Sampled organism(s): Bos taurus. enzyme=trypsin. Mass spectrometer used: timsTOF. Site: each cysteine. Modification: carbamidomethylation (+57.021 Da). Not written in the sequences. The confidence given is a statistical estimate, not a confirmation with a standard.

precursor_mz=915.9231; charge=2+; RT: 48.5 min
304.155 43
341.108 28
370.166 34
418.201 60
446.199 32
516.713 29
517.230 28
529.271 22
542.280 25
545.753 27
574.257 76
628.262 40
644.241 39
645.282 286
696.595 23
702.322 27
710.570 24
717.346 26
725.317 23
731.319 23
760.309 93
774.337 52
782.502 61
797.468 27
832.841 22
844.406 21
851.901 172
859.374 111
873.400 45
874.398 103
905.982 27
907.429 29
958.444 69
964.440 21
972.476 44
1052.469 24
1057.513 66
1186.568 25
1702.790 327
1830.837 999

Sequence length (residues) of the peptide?
It has 17 residues.

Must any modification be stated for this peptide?
No modification to report.

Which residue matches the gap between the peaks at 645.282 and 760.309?
The interval measures 115.027 and matches aspartate (D), residue mass 115.027.

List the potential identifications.
AGPGYQAEVVVDPEDER
How sure: 99%

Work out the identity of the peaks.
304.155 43 unassigned
341.108 28 unassigned
370.166 34 unassigned
418.201 60 unassigned
446.199 32 b5
516.713 29 unassigned
517.230 28 unassigned
529.271 22 unassigned
542.280 25 unassigned
545.753 27 unassigned
574.257 76 b6
628.262 40 b7-NH3
644.241 39 unassigned
645.282 286 y5
696.595 23 unassigned
702.322 27 unassigned
710.570 24 unassigned
717.346 26 unassigned
725.317 23 unassigned
731.319 23 unassigned
760.309 93 y6
774.337 52 b8
782.502 61 unassigned
797.468 27 unassigned
832.841 22 unassigned
844.406 21 unassigned
851.901 172 y15^2
859.374 111 y7
873.400 45 b9
874.398 103 unassigned
905.982 27 unassigned
907.429 29 unassigned
958.444 69 y8
964.440 21 unassigned
972.476 44 b10
1052.469 24 unassigned
1057.513 66 y9
1186.568 25 b12
1702.790 327 y15
1830.837 999 precursor